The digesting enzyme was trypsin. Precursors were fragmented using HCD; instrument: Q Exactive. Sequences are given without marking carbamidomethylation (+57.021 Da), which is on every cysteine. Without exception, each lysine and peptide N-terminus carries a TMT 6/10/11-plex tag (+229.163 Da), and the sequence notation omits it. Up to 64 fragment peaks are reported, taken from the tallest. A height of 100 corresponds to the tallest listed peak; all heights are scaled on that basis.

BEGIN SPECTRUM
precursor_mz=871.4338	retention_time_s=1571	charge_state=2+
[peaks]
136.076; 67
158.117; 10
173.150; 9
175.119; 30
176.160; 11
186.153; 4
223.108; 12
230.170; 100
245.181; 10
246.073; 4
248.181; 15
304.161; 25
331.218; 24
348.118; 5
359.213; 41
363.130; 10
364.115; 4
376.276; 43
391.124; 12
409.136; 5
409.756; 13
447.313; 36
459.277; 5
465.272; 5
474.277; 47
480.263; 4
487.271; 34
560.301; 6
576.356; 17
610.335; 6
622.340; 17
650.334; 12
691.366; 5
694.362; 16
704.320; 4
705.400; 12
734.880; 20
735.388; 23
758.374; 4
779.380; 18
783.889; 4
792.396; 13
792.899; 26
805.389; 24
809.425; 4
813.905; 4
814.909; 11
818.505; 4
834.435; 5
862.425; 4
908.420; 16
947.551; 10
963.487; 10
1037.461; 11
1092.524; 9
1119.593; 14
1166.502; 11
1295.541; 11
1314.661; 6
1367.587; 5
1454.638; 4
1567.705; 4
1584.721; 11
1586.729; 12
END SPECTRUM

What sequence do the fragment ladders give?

In neutral form, the 2+ precursor at m/z 871.4338 has a mass of 1740.853 Da.

Starting from water plus a proton (19.018), the y series reads from the C-terminus:
y1 376.276: +357.258 = K(+229.16)
y2 447.313: +71.037 = A
y3 576.356: +129.043 = E
y4 705.400: +129.044 = tentatively E
y5 834.435: +129.035 = E
y6 963.487: +129.052 = E
y7 1092.524: +129.037 = E
Between the last y ion and the whole peptide (MH+): 649.34 = an unread stretch

With a proton (1.007) as the starting point, the b ladder from the N-terminus reads:
b1 359.213: +358.206 = E with the terminal +229.16
b2 487.271: +128.058 = Q
b3 650.334: +163.063 = Y
b4 779.380: +129.046 = E
b5 908.420: +129.040 = E
b6 1037.461: +129.041 = E
b7 1166.502: +129.041 = tentatively E
b8 1295.541: +129.039 = E
Going from the last b ion to the whole peptide (MH+ minus water): 428.31 = possibly A + K(+229.16) (order not shown)

From these steps alone: EQYEEE(129.041 Da)EAK.

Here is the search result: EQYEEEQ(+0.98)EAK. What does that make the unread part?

Gap 129.041 -> Q(+0.98) (129.043)
Calculated mass 1740.846 Da; observed 1740.853 Da.

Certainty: 0.99
Fragment assignments: 136.076 (Y immonium); 230.170 (tag ion); 331.218 (a1); 359.213 (b1); 376.276 (y1); 447.313 (y2); 459.277 (a2); 487.271 (b2); 576.356 (y3); 622.340 (a3); 650.334 (b3); 705.400 (y4); 779.380 (b4); 834.435 (y5); 862.425 (precursor-H2O++); 908.420 (b5); 963.487 (y6); 1037.461 (b6); 1092.524 (y7); 1166.502 (b7); 1295.541 (b8)